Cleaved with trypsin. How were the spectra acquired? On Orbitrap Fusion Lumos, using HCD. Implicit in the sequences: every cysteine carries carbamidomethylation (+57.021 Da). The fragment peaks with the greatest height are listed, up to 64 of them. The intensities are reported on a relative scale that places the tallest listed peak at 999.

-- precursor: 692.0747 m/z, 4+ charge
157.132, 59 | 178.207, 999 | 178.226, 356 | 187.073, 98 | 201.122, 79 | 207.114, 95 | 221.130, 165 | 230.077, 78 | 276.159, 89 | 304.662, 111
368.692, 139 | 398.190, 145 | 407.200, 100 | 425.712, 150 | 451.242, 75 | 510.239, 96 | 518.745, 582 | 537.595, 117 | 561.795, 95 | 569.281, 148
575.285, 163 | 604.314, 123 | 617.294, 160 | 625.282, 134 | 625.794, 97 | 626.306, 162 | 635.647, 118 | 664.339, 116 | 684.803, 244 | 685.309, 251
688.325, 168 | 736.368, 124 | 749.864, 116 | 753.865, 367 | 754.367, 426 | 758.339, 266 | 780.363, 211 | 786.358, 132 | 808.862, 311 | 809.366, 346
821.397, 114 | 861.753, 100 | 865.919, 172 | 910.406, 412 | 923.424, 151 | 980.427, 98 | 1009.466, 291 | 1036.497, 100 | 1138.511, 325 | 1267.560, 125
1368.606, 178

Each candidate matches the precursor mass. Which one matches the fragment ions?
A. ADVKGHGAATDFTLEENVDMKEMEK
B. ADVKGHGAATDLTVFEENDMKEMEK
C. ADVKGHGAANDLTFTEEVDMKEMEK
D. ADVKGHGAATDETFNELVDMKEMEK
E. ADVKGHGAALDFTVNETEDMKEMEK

Pick C, ADVKGHGAANDLTFTEEVDMKEMEK. Matched b and y fragment ions: 10 for A, 9 for B, 20 for C, 11 for D and 9 for E.

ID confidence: 0.99
Fragment annotation: 187.07 is b2, 230.08 is internal-ND, 276.16 is y2, 304.66 is b6 2+, 368.69 is b8 2+, 398.19 is y6 2+, 407.20 is y3, 510.24 is b11-NH3 2+, 518.75 is b11 2+, 575.29 is b12 2+, 617.29 is b13-NH3 2+, 625.28 is y10-H2O 2+, 664.34 is y5, 684.80 is y11 2+, 685.31 is y11 2+ isotope, 736.37 is b8, 749.86 is b15 2+, 758.34 is y12 2+, 808.86 is y13 2+, 809.37 is y13 2+ isotope, 910.41 is y7, 1009.47 is y8, 1036.50 is b11, 1138.51 is y9, 1267.56 is y10, 1368.61 is y11